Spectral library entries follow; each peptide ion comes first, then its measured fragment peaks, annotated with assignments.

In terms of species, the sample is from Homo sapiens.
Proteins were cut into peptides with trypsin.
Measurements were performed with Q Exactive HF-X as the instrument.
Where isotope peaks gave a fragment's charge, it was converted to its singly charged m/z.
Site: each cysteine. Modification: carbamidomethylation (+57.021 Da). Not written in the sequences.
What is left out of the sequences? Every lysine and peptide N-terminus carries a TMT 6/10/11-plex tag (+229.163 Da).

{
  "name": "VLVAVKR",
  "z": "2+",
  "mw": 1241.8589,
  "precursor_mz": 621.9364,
  "moz": [102.055, 110.072, 112.087, 120.081, 136.076, 141.103, 155.126, 156.124, 158.093, 158.130, 158.137, 169.098, 173.150, 175.120, 175.157, 176.160, 186.154, 188.160, 230.171, 240.135, 248.182, 301.245, 313.245, 329.240, 342.131, 376.277, 442.324, 541.393, 544.880, 685.457, 702.485, 711.499, 784.527, 801.554, 854.606, 897.612, 914.639, 917.622, 1013.708, 1067.713, 1070.726, 1084.741, 1086.769, 1087.751, 1182.838, 1200.851, 1223.854, 1225.844, 1242.871, 1642.948],
  "intensity": [17, 64, 17, 33, 21, 11, 17, 19, 15, 15, 18, 19, 29, 112, 12, 19, 18, 19, 354, 12, 25, 80, 11, 116, 10, 49, 64, 37, 11, 13, 32, 21, 11, 35, 10, 25, 97, 13, 29, 31, 60, 143, 71, 244, 74, 15, 33, 187, 999, 10],
  "ann": ["", "", "immonium R-NH3", "", "", "", "", "", "y1-NH3", "", "", "", "", "y1", "", "", "", "", "cleaved tag", "", "", "a1", "", "b1", "", "", "b2", "b3", "", "y4-NH3", "y4", "b5", "y5-NH3", "y5", "", "y6-NH3", "y6", "", "", "", "", "", "", "", "", "", "", "", "precursor", ""]
}
Probability: 0.98

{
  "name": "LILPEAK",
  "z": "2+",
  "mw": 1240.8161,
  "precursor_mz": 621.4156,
  "moz": [101.071, 110.072, 120.081, 133.043, 133.061, 136.076, 158.093, 159.077, 159.092, 173.150, 175.119, 175.157, 176.160, 186.153, 188.160, 214.086, 227.103, 230.171, 239.115, 248.181, 288.204, 298.141, 315.260, 342.271, 343.255, 350.760, 376.277, 428.345, 447.314, 455.356, 456.339, 489.361, 501.288, 515.305, 516.282, 518.293, 519.291, 541.429, 569.424, 576.357, 614.373, 617.420, 655.398, 673.410, 727.455, 786.495, 795.520, 835.584, 863.578, 880.604, 899.580, 955.570, 963.642, 991.637, 1012.664, 1083.700, 1086.711, 1100.702, 1128.697, 1241.827, 1286.767, 1329.807, 1357.803, 1456.871],
  "intensity": [36, 370, 296, 59, 25, 177, 24, 25, 65, 70, 103, 29, 40, 49, 57, 32, 29, 999, 24, 216, 246, 37, 296, 27, 697, 32, 299, 120, 256, 45, 629, 73, 76, 32, 47, 28, 31, 61, 336, 59, 35, 30, 36, 775, 37, 198, 42, 32, 44, 25, 85, 57, 66, 178, 28, 70, 144, 48, 71, 385, 78, 40, 96, 33],
  "ann": ["", "", "", "", "", "", "", "", "", "", "", "", "", "", "", "", "int(PE)", "cleaved tag", "", "", "", "int(PEA)", "a1", "", "b1", "", "y1", "a2", "y2", "", "b2", "", "", "", "", "", "", "a3", "b3", "y3", "", "", "y4-H2O", "y4", "", "y5", "b5", "", "", "", "y6", "", "", "", "", "", "", "", "", "precursor", "", "", "", ""]
}
Probability: 0.99

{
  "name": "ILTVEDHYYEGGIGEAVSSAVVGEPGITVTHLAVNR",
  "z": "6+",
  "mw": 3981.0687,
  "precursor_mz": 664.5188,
  "moz": [102.055, 110.072, 120.081, 136.076, 143.118, 155.082, 157.061, 157.098, 159.077, 170.045, 171.113, 171.150, 173.129, 175.119, 184.097, 187.072, 228.099, 230.171, 240.171, 246.109, 258.109, 258.146, 268.166, 286.141, 289.163, 329.240, 343.255, 345.178, 351.204, 369.215, 376.277, 388.231, 442.324, 459.268, 572.353, 634.333, 668.419, 698.331, 709.413, 747.421, 785.500, 810.460, 900.527, 909.529, 970.580, 1009.585, 1037.586, 1172.656, 1180.683, 1200.650, 1277.737, 1310.697, 1335.721, 1363.714, 1492.757, 1549.779, 1578.806, 1588.790, 1606.801, 1691.890, 1719.885, 1776.906, 1905.950, 1976.988],
  "intensity": [321, 599, 133, 169, 269, 432, 75, 80, 147, 141, 133, 70, 79, 195, 256, 412, 195, 265, 89, 118, 151, 86, 177, 78, 70, 127, 106, 102, 169, 94, 129, 72, 307, 278, 262, 157, 154, 132, 343, 102, 88, 499, 389, 214, 107, 461, 841, 128, 257, 546, 998, 86, 75, 304, 286, 219, 90, 83, 999, 182, 278, 295, 345, 259],
  "ann": ["immonium E", "immonium H", "", "immonium Y", "int(GI-CO)", "int(PG)", "", "int(VG)", "int(SA)", "", "int(GI)", "", "", "y1", "", "int(EG)", "int(SSA-H2O)", "cleaved tag", "", "int(SSA)", "int(GEA)", "int(AVS)", "int(PGI)", "int(VGE)", "y2", "", "b1", "int(AVSS)", "", "int(PGIT)", "", "y3", "", "y4", "y5", "", "", "", "y6", "", "b5", "y7", "b6", "y8", "", "a7", "b7", "a8", "y11", "b8", "y12", "", "a9", "b9", "b10", "b11", "a12", "b12-H2O", "b12", "a13", "b13", "b14", "b15", "b16"]
}
Probability: 0.99